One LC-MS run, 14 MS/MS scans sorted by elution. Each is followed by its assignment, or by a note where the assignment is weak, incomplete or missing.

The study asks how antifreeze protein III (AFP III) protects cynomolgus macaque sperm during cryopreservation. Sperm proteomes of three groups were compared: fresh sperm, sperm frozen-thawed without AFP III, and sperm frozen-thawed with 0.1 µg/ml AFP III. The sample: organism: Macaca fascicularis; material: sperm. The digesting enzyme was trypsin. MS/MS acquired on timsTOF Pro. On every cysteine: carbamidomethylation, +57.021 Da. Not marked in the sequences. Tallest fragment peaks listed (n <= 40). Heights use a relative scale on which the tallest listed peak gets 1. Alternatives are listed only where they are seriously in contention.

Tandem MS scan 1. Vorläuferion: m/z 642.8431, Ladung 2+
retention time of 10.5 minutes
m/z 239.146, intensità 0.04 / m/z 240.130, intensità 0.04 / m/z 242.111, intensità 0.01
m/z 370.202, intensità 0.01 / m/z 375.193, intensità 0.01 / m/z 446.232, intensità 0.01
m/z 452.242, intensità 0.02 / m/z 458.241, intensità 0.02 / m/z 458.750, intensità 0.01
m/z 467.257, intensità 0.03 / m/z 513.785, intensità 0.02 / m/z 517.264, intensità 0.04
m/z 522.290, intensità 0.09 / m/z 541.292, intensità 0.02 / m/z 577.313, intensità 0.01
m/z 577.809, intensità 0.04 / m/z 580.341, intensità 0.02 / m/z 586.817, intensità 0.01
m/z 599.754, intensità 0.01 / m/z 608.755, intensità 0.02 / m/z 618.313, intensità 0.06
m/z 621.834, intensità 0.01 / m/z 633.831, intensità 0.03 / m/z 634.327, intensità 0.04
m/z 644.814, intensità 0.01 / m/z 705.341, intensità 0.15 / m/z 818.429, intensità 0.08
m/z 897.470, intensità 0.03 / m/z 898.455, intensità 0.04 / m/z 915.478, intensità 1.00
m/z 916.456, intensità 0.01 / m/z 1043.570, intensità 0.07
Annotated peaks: y9 (915.478), y7 (705.341), y10^2+ (522.290), y8 (818.429), y10 (1043.570), y6 (618.313), y9-NH3 (898.455), parent-NH3^2+ (634.327), y5 (517.264), y11-NH3^2+ (577.809), parent-H2O^2+ (633.831), b4 (467.257), y9-H2O (897.470), b5 (580.341), internal-PLSTAA (541.292), y9^2+ (458.241), y10-NH3^2+ (513.785), b2 (242.111), y3 (375.193), y4 (446.232), b3 (370.202), y11-H2O^2+ (577.313)
Candidate: (+42.01)-AQKPLSTAAAER
Estimated confidence: high
Runners-up: none found
Neutral mass: 1283.672 Da
Residues whose order the peaks leave open: A1-Q2, A10-R12

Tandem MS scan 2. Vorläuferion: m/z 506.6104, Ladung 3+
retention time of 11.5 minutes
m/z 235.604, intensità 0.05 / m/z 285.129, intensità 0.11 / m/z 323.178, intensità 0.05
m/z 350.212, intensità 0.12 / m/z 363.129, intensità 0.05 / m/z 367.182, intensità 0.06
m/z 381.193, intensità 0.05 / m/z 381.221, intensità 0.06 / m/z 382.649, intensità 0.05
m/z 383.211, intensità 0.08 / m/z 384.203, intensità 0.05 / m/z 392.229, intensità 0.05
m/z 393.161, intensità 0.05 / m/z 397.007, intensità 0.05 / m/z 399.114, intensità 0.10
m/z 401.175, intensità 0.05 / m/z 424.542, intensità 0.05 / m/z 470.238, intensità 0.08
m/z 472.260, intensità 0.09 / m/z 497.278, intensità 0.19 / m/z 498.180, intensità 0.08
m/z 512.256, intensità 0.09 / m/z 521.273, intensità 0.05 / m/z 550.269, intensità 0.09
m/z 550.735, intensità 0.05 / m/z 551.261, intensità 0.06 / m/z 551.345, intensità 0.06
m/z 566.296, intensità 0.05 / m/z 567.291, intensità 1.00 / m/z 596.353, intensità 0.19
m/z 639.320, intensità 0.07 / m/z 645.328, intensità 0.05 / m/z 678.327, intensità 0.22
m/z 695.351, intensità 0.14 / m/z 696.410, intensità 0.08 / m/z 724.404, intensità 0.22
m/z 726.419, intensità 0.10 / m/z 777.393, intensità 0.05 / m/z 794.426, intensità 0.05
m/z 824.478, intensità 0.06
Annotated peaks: y5 (567.291), y6-NH3 (678.327), b6 (724.404), b4 (497.278), b5 (596.353), y6 (695.351), b3 (350.212), internal-HF (285.129), y5-NH3 (550.269), internal-HFVQ (512.256), a6 (696.410), y3 (383.211), y4 (470.238), y7 (794.426), y7-NH3 (777.393)
Candidate: LVHFVQVQPSHAR
Estimated confidence: high
Runners-up: none found
Neutral mass: 1516.809 Da
Residues whose order the peaks leave open: L1-H3, H11-R13

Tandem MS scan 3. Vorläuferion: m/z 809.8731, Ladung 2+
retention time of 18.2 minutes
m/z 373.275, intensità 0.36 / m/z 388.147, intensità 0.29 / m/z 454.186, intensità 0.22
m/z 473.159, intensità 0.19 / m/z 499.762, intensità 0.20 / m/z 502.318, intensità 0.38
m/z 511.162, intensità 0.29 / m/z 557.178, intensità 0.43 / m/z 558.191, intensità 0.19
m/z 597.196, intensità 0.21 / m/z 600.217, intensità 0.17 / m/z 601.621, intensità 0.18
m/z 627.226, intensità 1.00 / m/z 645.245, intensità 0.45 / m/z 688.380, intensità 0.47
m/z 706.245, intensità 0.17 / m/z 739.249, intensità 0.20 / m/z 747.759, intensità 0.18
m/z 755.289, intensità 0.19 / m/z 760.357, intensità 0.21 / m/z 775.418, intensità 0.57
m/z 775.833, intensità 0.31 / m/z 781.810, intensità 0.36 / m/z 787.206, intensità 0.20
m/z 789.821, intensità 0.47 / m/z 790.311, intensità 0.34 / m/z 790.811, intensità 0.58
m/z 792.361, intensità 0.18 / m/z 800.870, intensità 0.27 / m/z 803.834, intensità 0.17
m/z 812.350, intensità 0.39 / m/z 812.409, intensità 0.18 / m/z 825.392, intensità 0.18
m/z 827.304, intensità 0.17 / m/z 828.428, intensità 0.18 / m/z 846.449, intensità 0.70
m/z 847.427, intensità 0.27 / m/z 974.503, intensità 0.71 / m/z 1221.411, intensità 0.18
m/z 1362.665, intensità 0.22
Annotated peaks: b6-H2O (627.226), y9 (974.503), y8 (846.449), y7 (775.418), y6 (688.380), b6 (645.245), b5-NH3 (557.178), y4 (502.318), y3 (373.275), parent-H2O^2+ (800.870), b7-H2O (755.289), y8-H2O (828.428), b8-NH3 (827.304)
Candidate: EQSDNAQASGEELLK
Estimated confidence: fairly high
Runners-up: none found
Neutral mass: 1617.732 Da
Residues whose order the peaks leave open: E1-A6, G10-E11, L13-K15

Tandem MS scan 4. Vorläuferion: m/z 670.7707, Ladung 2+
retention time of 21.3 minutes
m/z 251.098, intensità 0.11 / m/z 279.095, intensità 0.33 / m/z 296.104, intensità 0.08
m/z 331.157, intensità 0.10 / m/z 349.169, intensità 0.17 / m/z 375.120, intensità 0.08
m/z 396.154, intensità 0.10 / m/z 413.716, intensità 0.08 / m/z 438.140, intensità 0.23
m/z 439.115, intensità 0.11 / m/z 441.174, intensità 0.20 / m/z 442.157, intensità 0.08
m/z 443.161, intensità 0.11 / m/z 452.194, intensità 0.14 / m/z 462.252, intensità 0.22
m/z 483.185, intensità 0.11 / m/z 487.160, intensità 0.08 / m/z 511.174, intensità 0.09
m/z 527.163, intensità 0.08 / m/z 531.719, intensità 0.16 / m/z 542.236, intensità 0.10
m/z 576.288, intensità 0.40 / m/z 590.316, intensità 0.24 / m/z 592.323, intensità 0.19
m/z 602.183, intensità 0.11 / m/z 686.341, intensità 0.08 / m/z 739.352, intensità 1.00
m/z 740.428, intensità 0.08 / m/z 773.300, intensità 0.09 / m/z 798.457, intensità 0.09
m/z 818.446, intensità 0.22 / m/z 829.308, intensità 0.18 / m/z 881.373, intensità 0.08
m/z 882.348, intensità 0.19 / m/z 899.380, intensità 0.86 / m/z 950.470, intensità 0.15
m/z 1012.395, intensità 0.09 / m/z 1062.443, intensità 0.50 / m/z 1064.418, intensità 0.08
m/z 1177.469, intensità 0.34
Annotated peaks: y6 (739.352), y7 (899.380), y8 (1062.443), y5 (576.288), y9 (1177.469), b2 (279.095), internal-CYN (438.140), y4 (462.252), y7-NH3 (882.348), y3 (349.169), y8^2+ (531.719), b4 (602.183), a2 (251.098), y3-H2O (331.157), internal-YCY (487.160), y7-H2O (881.373), b3 (442.157)
Candidate: YDYCYNIDSK
Estimated confidence: high
Runners-up: none found
Neutral mass: 1339.527 Da
Residues whose order the peaks leave open: D8-K10

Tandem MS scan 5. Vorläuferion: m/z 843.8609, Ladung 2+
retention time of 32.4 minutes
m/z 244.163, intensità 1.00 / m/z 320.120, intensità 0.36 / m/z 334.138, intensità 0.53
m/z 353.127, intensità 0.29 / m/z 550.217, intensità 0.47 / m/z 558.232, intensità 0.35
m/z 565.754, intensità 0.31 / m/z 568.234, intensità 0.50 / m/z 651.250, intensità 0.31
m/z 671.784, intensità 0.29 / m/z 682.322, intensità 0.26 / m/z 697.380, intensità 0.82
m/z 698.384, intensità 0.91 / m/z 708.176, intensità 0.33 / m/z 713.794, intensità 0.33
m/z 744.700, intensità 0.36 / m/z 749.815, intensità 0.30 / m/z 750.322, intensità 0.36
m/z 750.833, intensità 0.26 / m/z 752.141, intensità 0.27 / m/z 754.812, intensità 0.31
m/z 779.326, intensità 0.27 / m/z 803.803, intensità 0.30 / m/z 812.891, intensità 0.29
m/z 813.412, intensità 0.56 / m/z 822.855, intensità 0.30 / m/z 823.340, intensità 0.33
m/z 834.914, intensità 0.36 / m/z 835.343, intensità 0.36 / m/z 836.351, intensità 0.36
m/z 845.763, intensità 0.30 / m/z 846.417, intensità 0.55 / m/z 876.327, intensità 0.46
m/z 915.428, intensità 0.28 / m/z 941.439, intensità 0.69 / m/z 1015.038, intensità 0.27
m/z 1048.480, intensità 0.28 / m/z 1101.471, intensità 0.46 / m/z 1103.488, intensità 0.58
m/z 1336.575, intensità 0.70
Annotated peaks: y2 (244.163), y6 (697.380), y8 (941.439), b3-H2O (334.138), b5-H2O (568.234), y9 (1101.471), y12^2+ isotope (750.322), parent-NH3^2+ (835.343), y12^2+ (749.815)
Candidate: TSYSFCEDPNEIPK
Estimated confidence: fairly high
Runners-up: none found
Neutral mass: 1685.707 Da
Residues whose order the peaks leave open: T1-S2, Y3-F5, E7-D8, P9-I12, P13-K14

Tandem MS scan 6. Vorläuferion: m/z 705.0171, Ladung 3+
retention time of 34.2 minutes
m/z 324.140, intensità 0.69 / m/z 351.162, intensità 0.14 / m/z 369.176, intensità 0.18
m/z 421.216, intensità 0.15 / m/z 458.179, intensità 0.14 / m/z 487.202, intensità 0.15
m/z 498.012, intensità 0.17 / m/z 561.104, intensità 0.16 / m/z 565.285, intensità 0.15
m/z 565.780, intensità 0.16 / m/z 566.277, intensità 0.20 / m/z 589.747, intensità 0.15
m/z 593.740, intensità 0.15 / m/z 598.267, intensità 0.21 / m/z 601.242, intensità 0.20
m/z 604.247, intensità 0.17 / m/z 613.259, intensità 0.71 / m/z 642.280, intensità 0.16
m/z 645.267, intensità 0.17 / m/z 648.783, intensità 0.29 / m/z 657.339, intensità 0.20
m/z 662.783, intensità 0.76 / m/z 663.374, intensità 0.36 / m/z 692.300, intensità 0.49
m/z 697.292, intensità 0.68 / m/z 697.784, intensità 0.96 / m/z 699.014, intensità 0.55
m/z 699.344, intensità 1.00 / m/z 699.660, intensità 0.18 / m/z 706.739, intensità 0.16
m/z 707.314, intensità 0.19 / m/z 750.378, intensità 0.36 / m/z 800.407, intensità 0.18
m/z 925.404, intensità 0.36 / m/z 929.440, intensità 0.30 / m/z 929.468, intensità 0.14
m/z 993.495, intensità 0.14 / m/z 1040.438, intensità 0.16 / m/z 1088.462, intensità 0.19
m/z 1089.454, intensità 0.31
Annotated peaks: parent-NH3^3+ (699.344), parent-H2O^3+ (699.014), y5 (663.374), y13^2+ (750.378), y11^2+ (657.339), b3-NH3 (369.176), y9^2+ (565.285)
Candidate: QKEEVGEALHDVDFQQLK
Estimated confidence: low
Runners-up: none found
Neutral mass: 2112.029 Da

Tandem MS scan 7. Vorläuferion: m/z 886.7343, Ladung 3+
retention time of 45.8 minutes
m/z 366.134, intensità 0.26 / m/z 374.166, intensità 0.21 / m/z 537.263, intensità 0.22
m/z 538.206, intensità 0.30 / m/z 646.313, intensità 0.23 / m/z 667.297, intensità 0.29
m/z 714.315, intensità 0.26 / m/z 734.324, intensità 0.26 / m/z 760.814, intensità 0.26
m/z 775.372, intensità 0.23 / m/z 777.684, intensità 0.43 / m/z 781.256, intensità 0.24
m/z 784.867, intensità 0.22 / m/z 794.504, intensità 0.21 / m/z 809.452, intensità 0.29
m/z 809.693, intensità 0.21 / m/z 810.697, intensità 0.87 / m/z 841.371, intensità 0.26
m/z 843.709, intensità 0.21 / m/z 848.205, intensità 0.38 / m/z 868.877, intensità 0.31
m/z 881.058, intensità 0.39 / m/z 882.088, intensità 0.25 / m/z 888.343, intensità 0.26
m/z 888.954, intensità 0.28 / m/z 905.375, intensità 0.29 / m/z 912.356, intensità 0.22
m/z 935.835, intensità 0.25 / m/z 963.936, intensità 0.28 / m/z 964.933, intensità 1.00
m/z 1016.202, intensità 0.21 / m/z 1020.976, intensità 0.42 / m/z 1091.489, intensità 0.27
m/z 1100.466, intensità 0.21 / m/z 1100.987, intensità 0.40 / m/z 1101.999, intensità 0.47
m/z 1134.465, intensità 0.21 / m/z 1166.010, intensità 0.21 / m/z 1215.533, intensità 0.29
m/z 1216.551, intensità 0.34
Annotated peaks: y20^3+ (810.697), parent-NH3^3+ (881.058), y20^2+ (1215.533), y16^2+ (963.936), y18-H2O^2+ (1091.489), b6-H2O (714.315), y13-H2O^2+ (775.372), y4 (537.263)
Candidate: DLTECLETEHSNHIEALENFEK
Estimated confidence: low
Runners-up: none found
Neutral mass: 2657.181 Da

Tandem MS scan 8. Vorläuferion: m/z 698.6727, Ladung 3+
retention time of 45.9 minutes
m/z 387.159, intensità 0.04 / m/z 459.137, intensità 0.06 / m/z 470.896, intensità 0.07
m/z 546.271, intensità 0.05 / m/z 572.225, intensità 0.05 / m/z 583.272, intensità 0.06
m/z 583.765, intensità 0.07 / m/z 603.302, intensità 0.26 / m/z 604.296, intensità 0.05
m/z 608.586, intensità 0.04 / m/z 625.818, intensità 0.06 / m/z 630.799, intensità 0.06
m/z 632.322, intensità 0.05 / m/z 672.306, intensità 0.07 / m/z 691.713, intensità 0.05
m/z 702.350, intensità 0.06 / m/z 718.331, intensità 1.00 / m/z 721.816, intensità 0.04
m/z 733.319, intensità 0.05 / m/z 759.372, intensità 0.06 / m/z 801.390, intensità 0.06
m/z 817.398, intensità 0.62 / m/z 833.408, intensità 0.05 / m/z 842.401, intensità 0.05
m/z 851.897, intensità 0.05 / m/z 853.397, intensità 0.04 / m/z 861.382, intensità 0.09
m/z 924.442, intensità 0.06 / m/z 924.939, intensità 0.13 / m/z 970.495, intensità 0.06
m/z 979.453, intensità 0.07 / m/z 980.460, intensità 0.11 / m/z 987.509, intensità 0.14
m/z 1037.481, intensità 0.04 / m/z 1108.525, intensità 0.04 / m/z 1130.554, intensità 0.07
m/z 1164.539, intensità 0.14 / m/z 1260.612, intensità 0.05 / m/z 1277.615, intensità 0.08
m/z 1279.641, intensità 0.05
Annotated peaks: y7 (718.331), y8 (817.398), y6 (603.302), b10 (1164.539), y10 (987.509), b11 (1277.615), b8 (979.453), b6 (759.372), y10-NH3 (970.495), y15^2+ (801.390), b11-NH3^2+ (630.799), y17^2+ (924.442), b16-H2O^2+ (851.897), y16-NH3^2+ (842.401), b11-NH3 (1260.612)
Candidate: VFFVHEGYQGLVDGGDNIK
Estimated confidence: high
Runners-up: none found
Neutral mass: 2092.996 Da
Residues whose order the peaks leave open: V1-F2, F3-V4, H5-E6, G7-Y8, G14-K19

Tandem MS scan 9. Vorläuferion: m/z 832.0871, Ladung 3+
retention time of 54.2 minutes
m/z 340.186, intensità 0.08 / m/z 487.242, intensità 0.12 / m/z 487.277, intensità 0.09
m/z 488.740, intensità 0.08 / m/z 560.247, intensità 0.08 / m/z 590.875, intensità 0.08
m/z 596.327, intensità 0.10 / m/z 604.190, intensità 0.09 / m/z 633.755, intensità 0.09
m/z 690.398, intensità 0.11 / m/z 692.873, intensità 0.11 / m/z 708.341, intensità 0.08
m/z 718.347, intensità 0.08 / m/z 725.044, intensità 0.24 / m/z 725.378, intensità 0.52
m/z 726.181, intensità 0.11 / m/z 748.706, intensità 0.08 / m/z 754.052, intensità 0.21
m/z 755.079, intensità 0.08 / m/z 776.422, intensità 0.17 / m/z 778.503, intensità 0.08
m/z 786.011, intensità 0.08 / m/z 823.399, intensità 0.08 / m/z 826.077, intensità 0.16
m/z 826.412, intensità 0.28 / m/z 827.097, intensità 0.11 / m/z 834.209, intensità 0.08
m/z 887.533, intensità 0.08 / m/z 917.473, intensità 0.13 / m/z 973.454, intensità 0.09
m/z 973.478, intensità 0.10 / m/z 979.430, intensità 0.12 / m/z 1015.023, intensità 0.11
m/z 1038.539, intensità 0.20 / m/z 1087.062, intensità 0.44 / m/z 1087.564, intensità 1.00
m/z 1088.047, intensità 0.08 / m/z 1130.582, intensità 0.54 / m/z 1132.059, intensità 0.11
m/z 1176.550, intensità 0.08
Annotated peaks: y20^2+ isotope (1087.564), y21^2+ (1130.582), y20^3+ isotope (725.378), y20^2+ (1087.062), parent-NH3^3+ (826.412), y20^3+ (725.044), y21^3+ (754.052), y19^2+ (1038.539), y17^2+ (917.473), y9^2+ (487.242), y9 (973.478), internal-PEL (340.186)
Candidate: AYSPELIVHPVLDSPSAVDEVEK
Estimated confidence: low
Runners-up: none found
Neutral mass: 2493.239 Da

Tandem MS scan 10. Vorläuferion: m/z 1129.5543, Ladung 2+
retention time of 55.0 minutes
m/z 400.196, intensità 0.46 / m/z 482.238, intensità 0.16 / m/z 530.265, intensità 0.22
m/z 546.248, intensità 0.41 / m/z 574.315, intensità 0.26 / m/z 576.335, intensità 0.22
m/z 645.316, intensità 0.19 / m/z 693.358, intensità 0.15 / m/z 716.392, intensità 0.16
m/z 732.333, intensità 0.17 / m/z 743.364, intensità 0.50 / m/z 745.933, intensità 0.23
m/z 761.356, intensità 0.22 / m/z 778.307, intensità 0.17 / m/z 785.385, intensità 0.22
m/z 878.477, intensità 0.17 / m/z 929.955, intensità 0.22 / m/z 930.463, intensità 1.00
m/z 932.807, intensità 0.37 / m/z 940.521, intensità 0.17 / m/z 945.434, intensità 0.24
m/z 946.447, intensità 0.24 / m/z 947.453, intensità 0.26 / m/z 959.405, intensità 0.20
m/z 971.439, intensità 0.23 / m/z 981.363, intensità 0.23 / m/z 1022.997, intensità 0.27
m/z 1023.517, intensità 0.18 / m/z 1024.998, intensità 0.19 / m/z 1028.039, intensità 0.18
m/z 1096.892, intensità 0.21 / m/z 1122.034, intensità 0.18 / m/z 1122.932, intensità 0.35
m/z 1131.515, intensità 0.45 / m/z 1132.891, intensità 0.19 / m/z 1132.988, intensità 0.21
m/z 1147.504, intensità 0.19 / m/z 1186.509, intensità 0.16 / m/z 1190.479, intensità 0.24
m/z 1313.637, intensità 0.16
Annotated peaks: y10-NH3 (930.463), b3 (400.196), y20^2+ (1022.997), b8 (945.434), y19^2+ (929.955)
Candidate: NVWPFVSDPAPTASSQAAVSAR
Estimated confidence: low
Runners-up: none found
Neutral mass: 2257.094 Da

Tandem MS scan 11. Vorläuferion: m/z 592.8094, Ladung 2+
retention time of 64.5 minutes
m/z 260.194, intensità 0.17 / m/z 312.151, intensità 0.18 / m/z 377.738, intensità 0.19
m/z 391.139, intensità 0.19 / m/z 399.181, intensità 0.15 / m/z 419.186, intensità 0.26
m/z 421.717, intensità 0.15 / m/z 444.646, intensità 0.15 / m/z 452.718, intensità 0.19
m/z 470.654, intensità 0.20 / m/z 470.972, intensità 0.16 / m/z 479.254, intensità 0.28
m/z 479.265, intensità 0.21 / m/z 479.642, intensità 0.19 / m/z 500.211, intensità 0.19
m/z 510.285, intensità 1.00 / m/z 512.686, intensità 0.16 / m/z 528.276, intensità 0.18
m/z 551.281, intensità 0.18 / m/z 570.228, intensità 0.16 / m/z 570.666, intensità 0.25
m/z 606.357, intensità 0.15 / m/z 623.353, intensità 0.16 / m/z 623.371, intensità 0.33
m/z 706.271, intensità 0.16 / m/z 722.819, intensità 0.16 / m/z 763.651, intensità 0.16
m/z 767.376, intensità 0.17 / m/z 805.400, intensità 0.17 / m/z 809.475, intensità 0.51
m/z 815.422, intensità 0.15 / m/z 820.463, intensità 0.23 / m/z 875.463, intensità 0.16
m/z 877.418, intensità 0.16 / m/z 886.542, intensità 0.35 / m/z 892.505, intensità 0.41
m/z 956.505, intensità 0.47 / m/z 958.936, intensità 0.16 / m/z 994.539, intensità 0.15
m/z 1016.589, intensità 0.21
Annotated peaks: y4 (510.285), y7 (809.475), y8 (956.505), y8-CH4SO (892.505), y5 (623.371), b3-CH4SO (312.151), y2 (260.194), b4-CH4SO (399.181)
Candidate: DIM(+15.99)SVLSYLK
Estimated confidence: high
Runners-up: none found
Neutral mass: 1183.604 Da
Residues whose order the peaks leave open: D1-I2, S4-V5, S7-Y8, L9-K10

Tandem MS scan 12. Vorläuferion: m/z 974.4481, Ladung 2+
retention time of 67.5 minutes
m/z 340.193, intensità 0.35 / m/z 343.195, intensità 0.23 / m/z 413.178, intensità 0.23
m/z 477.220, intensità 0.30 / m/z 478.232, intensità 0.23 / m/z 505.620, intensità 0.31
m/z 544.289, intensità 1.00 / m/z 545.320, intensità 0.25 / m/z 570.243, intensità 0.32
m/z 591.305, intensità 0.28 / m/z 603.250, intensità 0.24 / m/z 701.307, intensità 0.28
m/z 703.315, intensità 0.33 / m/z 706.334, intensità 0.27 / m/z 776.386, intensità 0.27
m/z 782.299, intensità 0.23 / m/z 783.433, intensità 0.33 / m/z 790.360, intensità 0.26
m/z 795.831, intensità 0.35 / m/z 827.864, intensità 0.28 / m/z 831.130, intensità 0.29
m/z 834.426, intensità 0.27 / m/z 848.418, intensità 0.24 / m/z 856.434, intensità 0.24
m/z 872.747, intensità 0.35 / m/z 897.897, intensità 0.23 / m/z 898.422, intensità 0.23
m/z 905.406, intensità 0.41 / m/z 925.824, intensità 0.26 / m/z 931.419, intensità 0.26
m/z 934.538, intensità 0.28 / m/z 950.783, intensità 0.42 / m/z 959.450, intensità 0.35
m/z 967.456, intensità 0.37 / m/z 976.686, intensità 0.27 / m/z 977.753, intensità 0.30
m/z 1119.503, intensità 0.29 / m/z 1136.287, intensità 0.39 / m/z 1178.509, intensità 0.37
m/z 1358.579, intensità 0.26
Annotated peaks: b4 (544.289), y8 (905.406), y10 (1178.509), y13^2+ (795.831), b3-H2O (340.193), y4 (477.220), b11 (1358.579)
Candidate: FPIWPEWSEADINSEK
Estimated confidence: low
Runners-up: FPLWPEWSEADINSEK - very low
Leucine and isoleucine cannot be told apart here.
Neutral mass: 1946.882 Da

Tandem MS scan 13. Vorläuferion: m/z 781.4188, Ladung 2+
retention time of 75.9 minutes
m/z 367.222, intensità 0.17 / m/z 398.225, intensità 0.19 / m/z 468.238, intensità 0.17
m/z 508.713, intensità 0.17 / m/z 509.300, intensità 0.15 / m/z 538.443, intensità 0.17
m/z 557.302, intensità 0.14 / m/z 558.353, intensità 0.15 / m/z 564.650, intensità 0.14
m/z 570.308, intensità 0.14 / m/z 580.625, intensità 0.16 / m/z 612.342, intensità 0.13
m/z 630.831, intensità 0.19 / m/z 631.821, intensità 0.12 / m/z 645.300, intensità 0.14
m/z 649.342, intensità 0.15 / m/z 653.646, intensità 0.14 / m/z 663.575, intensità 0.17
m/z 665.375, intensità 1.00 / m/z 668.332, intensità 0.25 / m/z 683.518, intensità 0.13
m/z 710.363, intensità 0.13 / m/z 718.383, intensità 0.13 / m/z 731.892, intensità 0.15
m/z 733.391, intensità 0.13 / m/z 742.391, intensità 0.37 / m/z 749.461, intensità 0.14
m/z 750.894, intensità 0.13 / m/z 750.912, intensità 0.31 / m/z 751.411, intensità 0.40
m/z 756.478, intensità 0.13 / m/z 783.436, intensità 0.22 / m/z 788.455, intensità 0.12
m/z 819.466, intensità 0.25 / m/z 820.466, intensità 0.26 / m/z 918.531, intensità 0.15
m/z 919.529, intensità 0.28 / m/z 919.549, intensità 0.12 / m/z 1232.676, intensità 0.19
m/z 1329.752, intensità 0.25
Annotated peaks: y12^2+ (665.375), y12 (1329.752), y7 (819.466), y11 (1232.676), y5 (558.353), y8 (918.531)
Candidate: TMPSNLVNFILNAK
Estimated confidence: fairly high
Runners-up: none found
Neutral mass: 1560.823 Da
Residues whose order the peaks leave open: T1-M2, S4-L6, N8-F9, I10-K14

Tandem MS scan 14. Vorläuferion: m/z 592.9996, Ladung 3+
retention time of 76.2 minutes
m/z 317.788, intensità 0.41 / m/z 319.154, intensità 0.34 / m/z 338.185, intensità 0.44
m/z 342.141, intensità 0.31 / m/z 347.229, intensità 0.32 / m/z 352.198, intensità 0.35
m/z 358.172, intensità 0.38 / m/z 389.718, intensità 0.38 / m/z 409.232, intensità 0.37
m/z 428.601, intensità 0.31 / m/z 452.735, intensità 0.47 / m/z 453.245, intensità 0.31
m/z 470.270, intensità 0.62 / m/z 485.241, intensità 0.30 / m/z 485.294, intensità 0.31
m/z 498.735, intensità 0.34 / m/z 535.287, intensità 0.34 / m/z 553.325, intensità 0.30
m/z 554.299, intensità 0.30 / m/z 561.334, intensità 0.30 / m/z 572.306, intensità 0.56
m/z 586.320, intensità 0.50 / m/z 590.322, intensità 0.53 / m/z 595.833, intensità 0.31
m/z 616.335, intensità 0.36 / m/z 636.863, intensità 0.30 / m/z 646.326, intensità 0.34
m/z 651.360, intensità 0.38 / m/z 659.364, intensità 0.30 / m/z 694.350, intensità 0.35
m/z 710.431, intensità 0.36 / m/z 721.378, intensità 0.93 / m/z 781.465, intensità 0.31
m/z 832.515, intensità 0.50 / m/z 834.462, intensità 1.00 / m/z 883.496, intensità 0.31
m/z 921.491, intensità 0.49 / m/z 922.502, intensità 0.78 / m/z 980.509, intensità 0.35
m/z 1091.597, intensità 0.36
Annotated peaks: y7 (834.462), y6 (721.378), b4-H2O (470.270), b5-NH3 (572.306), y11-NH3^2+ (586.320), y8 (921.491), y8-NH3^2+ (452.735), b3-NH3 (358.172), y10 (1091.597), y5-H2O (616.335), y3 (347.229)
Candidate: QFVLTPLGSLSWTTVK
Estimated confidence: fairly high
Runners-up: none found
Neutral mass: 1775.977 Da
Residues whose order the peaks leave open: Q1-P6, L7-G8, S11-T13, T14-K16